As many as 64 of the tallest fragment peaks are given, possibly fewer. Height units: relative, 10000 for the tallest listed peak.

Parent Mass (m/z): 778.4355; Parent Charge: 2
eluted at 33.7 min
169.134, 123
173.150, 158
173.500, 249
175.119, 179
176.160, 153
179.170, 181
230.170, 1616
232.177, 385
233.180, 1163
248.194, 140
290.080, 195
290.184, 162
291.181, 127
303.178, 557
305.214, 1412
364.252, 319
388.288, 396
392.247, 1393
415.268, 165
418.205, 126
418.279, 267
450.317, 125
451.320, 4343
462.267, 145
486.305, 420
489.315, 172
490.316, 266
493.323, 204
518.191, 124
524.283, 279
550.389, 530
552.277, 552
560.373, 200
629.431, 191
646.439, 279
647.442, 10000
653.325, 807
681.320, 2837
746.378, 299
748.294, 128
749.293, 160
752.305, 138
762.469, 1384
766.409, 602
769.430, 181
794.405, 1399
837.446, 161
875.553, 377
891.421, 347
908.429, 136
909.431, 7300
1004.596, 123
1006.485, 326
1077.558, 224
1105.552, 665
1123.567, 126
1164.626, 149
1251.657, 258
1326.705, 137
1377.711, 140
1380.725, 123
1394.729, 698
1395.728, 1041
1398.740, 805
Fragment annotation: 451.32 = y1 | 550.39 = y2 | 647.44 = y3 | 762.47 = y4 | 875.55 = y5 | 1004.60 = y6 | 1164.63 = y7 | 392.25 = b1 | 552.28 = b2 | 681.32 = b3 | 794.41 = b4 | 909.43 = b5 | 1006.49 = b6 | 1105.55 = b7 | 629.43 = y3-H2O | 891.42 = b5-H2O | 364.25 = a1 | 524.28 = a2 | 653.33 = a3 | 766.41 = a4 | 1077.56 = a7 | 769.43 = prec-H2O++ | 290.08 = internal C[Carbamidomethyl]E | 518.19 = internal C[Carbamidomethyl]EID | 305.21 = whole tag
Leading candidate: [TMTpro]-SC[Carbamidomethyl]EIDPVK[TMTpro], 0.99
Modified residues: a TMTpro tag on the N-terminus, carbamidomethylation on C2 and a TMTpro tag on K8; Theoretical neutral mass: 1554.8573 Da; Explained intensity: 75%; Bonds covered: 7 of 7; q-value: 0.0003

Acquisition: The sample originates from Rattus norvegicus. Sample details: material: whole brain. Digestion was done with trypsin. Run on Orbitrap Fusion, fragmented with HCD.